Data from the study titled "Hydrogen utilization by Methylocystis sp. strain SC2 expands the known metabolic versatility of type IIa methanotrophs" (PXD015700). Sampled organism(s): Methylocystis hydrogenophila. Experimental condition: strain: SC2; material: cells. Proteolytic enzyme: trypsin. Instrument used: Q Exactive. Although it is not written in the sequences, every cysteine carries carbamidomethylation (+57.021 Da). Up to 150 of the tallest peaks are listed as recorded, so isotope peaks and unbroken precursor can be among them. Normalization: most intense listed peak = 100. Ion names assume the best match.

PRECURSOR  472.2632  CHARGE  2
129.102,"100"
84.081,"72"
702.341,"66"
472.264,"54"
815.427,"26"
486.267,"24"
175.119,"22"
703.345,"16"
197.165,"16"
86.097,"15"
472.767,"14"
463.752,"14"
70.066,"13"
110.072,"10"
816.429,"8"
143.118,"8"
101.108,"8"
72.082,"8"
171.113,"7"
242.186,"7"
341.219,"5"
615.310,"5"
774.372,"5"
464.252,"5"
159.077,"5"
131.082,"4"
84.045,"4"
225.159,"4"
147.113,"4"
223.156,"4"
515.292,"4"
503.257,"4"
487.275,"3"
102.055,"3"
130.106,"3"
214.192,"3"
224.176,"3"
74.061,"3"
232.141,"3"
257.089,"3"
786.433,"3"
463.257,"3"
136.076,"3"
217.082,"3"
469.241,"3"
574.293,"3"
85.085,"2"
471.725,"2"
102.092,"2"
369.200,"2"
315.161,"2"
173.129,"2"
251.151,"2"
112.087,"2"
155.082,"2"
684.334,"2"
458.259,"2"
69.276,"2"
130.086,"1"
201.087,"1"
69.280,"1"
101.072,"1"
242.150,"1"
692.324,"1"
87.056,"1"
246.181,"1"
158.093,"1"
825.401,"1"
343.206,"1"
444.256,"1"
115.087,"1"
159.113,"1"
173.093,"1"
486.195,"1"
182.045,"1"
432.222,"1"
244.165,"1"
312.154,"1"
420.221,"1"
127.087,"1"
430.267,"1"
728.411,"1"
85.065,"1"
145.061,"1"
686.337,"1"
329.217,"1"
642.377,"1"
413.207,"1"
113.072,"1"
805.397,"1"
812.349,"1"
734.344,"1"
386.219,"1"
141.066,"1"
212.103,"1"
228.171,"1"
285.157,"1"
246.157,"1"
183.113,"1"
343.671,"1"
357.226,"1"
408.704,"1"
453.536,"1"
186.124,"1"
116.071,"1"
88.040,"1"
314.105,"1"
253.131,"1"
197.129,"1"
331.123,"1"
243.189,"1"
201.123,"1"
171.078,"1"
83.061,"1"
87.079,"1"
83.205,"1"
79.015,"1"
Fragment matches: 175.119: y1, 486.267: y4, 615.310: y5, 702.341: y6, 815.427: y7, 242.186: b2, 329.217: b3, 458.259: b4, 158.093: y1-17, 469.241: y4-17, 684.334: y6-18, 224.176: b2-18, 225.159: b2-17, 101.108: a1, 214.192: a2, 430.267: a4, 463.257: parent-18^2, 463.752: parent-17^2, 472.264: parent^2, 173.129: internal-IS-28, 183.113: internal-IS-18, 197.129: internal-PV, 201.123: internal-IS, 217.082: internal-SE, 312.154: internal-PVD, 70.066: Imm-P, 72.082: Imm-V, 84.045: Imm-E-18, 84.081: Imm-K-17, 86.097: Imm-L/I, 88.040: Imm-D, 102.055: Imm-E, 112.087: Imm-R-17, 85.085: Imm-K-17 iso1, 243.189: b2 iso1, 464.252: parent-17^2 iso1, 472.767: parent^2 iso1, 487.275: y4 iso1, 703.345: y6 iso1, 816.429: y7 iso1
Putative peptide: KISEPVDR
Conf.: near certain
Next best: -
Modified residues: none
Calculated monoisotopic mass: 942.5134 Da
Precursor error: -1.7 ppm
Intensity explained: 62%
Protein match: Peptide deformylase (def, A0A3G8M781)
Neutral mass: 942.512 Da
Residues the ladder does not order: P5-D7